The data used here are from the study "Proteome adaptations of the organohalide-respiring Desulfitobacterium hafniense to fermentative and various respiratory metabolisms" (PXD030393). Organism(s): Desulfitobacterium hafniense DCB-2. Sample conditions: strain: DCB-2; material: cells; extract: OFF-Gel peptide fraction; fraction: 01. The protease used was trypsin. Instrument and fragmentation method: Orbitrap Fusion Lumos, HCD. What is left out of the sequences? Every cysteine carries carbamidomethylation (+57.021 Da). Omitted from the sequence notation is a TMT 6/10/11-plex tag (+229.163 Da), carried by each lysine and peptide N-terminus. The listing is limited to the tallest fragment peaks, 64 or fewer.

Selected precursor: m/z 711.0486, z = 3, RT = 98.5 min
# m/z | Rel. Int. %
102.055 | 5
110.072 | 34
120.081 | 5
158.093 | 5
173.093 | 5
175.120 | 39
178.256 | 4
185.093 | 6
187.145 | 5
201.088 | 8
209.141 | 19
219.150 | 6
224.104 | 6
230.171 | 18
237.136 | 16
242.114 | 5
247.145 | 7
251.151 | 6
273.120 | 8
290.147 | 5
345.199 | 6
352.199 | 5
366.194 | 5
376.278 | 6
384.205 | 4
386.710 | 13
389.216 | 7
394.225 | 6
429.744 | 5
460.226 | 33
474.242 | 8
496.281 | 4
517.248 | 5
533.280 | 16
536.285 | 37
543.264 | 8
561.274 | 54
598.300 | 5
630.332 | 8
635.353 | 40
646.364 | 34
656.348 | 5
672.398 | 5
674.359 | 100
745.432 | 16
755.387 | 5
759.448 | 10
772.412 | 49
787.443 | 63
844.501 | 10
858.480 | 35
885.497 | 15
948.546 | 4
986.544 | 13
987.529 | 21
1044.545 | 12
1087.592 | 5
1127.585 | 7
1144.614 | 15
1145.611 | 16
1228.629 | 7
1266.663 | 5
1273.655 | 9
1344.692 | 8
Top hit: DDTLLAEGTTIHVFVDR
How sure: very high, 99%
Theoretical neutral mass: 2130.1160 Da | Precursor mass error: +3.7 ppm | Cleavages seen: 16 of 16 | From protein: Thioesterase superfamily protein (Dhaf_2748, B8FWG2) | Precursor neutral mass: 2130.124 Da | Residues the ladder does not order: none
Peak assignments: imm E = 102.055 | imm H = 110.072 | imm F = 120.081 | y1-17 = 158.093 | internal AE-28 = 173.093 | y1 = 175.120 | internal AE = 201.088 | internal HV-28 = 209.141 | internal VF-28 = 219.150 | whole tag = 230.171 | internal HV = 237.136 | internal VF = 247.145 | internal IH = 251.151 | y2-17 = 273.120 | y2 = 290.147 | b1 = 345.199 | internal TIH = 352.199 | internal HVF = 384.205 | y6^2 = 386.710 | y3 = 389.216 | b2 = 460.226 | a3 = 533.280 | y4 = 536.285 | b3-18 = 543.264 | b3 = 561.274 | y5 = 635.353 | a4 = 646.364 | b4-18 = 656.348 | b4 = 674.359 | y6-17 = 755.387 | a5 = 759.448 | y6 = 772.412 | b5 = 787.443 | b6 = 858.480 | y7 = 885.497 | y8 = 986.544 | b7 = 987.529 | b8 = 1044.545 | y9 = 1087.592 | b9-18 = 1127.585 | y10 = 1144.614 | y10 isotope = 1145.611 | b10-18 = 1228.629 | y11 = 1273.655 | y12 = 1344.692